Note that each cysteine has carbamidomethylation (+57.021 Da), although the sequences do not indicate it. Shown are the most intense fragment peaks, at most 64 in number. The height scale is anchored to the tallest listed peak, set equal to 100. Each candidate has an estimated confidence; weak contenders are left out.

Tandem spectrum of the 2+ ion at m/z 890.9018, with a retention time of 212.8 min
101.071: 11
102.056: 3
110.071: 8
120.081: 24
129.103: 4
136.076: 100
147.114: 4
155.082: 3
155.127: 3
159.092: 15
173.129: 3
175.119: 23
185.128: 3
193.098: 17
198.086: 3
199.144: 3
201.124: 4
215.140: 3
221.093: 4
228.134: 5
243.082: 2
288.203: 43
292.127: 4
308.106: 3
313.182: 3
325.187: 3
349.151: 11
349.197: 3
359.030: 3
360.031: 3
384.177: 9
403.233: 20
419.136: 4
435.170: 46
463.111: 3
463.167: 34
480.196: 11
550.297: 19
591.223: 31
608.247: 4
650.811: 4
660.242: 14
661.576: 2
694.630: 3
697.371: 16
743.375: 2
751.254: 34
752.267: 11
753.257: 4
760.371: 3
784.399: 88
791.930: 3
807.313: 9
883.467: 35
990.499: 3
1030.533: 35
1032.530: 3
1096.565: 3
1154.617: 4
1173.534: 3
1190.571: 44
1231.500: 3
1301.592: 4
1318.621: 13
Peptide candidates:
* [Gln->pyro-Glu]-QMGYQCFVSFFDLR | secure
Modifications: cyclisation to pyroglutamate on the N-terminus
Calculated monoisotopic mass: 1779.7749 Da
Precursor error: +7.9 ppm
Share of listed intensity explained: 80%
Protein's organism: Homo sapiens
Assigned peaks: imm. Q = 101.071, imm. F = 120.081, imm. Y = 136.076, y1 = 175.119, int. GY-CO = 193.098, int. GY = 221.093, b2 = 243.082, y2 = 288.203, int. YQ = 292.127, int. CF = 308.106, int. GYQ = 349.151, y3 = 403.233, a4 = 435.170, b4 = 463.167, y4 = 550.297, b5 = 591.223, y10-H2O²⁺ = 650.811, y5 = 697.371, b6 = 751.254, y6 = 784.399, y7 = 883.467, y8 = 1030.533, y9-NH3 = 1173.534, y9 = 1190.571, b10 = 1231.500, y10-NH3 = 1301.592, y10 = 1318.621

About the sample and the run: Sample organism: Homo sapiens. Experimental condition: material: prostate tissue (FFPE); method: Super-SILAC spike-in, Q Exactive; extract: whole cell protein extract, FASP, SAX fractionated. Protein cleavage by trypsin. The method of fragmentation was HCD.